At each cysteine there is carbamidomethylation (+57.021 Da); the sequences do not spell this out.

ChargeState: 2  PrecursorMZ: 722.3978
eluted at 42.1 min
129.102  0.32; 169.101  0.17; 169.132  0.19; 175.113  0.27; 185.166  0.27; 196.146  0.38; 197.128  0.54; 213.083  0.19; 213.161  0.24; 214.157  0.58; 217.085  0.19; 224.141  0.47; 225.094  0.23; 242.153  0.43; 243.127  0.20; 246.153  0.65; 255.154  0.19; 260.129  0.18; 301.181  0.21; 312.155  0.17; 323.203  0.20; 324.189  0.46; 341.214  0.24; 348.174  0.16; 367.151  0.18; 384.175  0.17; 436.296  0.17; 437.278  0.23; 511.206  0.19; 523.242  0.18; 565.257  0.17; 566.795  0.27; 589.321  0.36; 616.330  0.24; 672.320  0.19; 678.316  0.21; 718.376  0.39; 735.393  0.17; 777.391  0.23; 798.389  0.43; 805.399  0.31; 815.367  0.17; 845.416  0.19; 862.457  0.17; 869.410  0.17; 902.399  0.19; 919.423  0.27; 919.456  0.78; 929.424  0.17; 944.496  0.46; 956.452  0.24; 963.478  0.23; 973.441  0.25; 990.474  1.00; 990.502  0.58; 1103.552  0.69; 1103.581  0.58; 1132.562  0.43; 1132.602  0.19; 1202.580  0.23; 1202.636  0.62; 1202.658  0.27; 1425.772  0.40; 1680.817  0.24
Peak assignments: y2 +AR = 246.15; y5 +LTE = 589.32; y6 +E = 718.38; y7 +S = 805.40; y8 +N = 919.46; y9 +A = 990.47; y10 +L = 1103.58; y11 +V = 1202.64; b2 +QL = 242.15; b3 +V = 341.21; y9-NH3 = 973.44; b2-H2O = 224.14; b3-H2O = 323.20; b3-NH3 = 324.19; b4-H2O = 436.30; b4-NH3 = 437.28; a2 = 214.16
Peptide call: QLVLANSELTEAR (confidence 0.99)
PTMs: none; Formula: C61H106N18O22; Calculated monoisotopic mass: 1442.7729 Da; Precursor mass error: +5.6 ppm; Matched intensity: 39%; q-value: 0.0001; Organism: Mus musculus; Neutral mass: 1442.781 Da

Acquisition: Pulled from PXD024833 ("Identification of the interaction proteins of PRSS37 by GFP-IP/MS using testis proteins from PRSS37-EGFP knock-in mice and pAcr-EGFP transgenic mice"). Sample: Mus musculus. Sample details: material: testis; genotype: PRSS37-EGFP knock-in heterozygous; extract: anti-GFP immunoprecipitation. The proteins were cleaved with trypsin. Instrument used: TripleTOF 5600.